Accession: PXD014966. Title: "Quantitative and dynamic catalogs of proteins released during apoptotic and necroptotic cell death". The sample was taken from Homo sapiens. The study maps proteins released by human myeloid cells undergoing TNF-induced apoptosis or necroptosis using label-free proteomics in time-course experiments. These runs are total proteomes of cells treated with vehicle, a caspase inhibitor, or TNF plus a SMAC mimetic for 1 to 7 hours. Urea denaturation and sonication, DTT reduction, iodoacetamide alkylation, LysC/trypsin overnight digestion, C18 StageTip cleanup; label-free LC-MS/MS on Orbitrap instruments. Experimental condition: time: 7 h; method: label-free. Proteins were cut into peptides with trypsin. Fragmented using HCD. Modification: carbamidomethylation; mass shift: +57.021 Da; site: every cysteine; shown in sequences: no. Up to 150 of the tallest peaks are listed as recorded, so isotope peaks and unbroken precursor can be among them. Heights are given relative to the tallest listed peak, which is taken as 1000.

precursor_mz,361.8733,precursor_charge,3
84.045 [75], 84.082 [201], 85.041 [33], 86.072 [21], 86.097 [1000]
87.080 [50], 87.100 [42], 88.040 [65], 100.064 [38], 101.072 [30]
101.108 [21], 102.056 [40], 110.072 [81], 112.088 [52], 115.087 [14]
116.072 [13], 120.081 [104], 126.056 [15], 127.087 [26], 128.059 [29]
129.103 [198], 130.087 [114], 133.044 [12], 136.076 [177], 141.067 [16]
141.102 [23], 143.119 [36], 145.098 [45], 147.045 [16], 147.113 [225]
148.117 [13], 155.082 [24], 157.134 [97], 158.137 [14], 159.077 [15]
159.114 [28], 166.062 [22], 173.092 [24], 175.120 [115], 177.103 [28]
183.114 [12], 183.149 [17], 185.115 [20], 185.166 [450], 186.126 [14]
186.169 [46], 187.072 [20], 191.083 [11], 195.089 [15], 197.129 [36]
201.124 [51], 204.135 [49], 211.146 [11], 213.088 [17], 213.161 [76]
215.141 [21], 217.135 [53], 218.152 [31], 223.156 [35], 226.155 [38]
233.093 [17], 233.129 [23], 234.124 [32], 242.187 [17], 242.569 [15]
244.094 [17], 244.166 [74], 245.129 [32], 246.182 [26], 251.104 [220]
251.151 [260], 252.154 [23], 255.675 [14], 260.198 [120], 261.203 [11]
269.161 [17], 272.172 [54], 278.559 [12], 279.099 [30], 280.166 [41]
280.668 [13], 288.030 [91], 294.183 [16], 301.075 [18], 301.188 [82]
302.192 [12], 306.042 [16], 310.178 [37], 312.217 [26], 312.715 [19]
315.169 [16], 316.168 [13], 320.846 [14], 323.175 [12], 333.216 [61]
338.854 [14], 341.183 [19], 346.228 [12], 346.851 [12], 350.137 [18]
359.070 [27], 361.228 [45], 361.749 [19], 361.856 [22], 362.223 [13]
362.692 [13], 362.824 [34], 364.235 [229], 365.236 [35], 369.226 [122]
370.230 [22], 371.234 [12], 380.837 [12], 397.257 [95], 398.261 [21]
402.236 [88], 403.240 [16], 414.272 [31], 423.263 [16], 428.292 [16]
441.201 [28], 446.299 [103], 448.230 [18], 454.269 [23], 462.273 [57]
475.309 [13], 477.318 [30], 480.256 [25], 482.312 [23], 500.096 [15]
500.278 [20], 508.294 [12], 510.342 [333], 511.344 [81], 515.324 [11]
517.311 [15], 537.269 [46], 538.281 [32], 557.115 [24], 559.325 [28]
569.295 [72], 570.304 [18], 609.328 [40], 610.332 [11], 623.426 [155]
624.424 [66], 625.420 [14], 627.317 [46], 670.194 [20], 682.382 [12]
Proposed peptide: KPDIDITGPK
Match probability: 99%
Also possible: none found
Mods: none
Formula: C48H82N12O16
Precursor mass error: +0.8 ppm
Intensity explained: 29%
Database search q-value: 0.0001
Source protein: Neuroblast differentiation-associated protein AHNAK (AHNAK, Q09666)
Residues: 3375-3384
Protein's organism: Homo sapiens
Labelled peaks: 84.082 (Imm-K-NH3), 86.097 (Imm-L/I), 87.100 (Imm-L/I iso1), 88.040 (Imm-D), 101.108 (a1), 129.103 (y1-H2O), 130.087 (y1-NH3), 147.113 (y1), 148.117 (y1 iso1), 226.155 (b2), 244.166 (y2), 301.188 (y3), 302.192 (y3 iso1), 323.175 (b3-H2O), 341.183 (b3), 402.236 (y4), 403.240 (y4 iso1), 441.201 (int PDID), 454.269 (b4), 515.324 (y5), 569.295 (b5), 682.382 (b6)